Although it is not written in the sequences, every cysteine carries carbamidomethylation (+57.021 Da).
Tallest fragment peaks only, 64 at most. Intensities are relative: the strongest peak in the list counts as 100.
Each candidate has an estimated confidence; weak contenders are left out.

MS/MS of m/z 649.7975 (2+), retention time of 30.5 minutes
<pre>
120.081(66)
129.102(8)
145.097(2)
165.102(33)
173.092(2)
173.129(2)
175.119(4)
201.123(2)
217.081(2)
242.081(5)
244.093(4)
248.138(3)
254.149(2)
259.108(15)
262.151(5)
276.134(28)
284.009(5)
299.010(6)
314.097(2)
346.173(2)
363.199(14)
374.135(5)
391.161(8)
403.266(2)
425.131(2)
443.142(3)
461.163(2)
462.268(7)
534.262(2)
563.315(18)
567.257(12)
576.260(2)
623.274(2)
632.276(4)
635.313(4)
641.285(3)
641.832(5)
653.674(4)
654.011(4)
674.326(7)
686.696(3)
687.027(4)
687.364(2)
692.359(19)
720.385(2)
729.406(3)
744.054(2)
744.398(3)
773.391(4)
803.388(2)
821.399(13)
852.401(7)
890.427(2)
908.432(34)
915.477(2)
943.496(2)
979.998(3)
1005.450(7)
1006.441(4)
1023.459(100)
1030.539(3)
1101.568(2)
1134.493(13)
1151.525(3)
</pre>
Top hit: FQDSEETVTSR (99%)
Formula: C53H83N15O23; Theoretical neutral mass: 1297.5786 Da; Precursor mass error: +1.4 ppm; Backbone bonds with an ion: 10 of 10; Protein match: Cytoplasmic polyadenylation element-binding protein 1 (CPEB1, Q9BZB8); Taxon: Homo sapiens; Residues whose order the peaks leave open: none
Ion assignments: y(1) (175.119), y(2) (262.151), y(3) (363.199), y(4) (462.268), y(5) (563.315), y(6) (692.359), y(7) (821.399), y(8) (908.432), y(9) (1023.459), y(10) (1151.525), y(10)++ (576.260), b(2) (276.134), b(3) (391.161), y(3)-NH3 (346.173), y(7)-H2O (803.388), y(8)-H2O (890.427), y(9)-H2O (1005.450), y(9)-NH3 (1006.441), y(10)-NH3 (1134.493), y(10)-H2O++ (567.257), b(2)-NH3 (259.108), b(3)-NH3 (374.135), b(4)-NH3 (461.163), a(2) (248.138), parent-NH3++ (641.285), internal TV-CO (173.129), internal TV (201.123), internal SE (217.081), internal QD (244.093), imm. F (120.081)

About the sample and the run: Sample source (organism): Homo sapiens. The fragmentation method was HCD.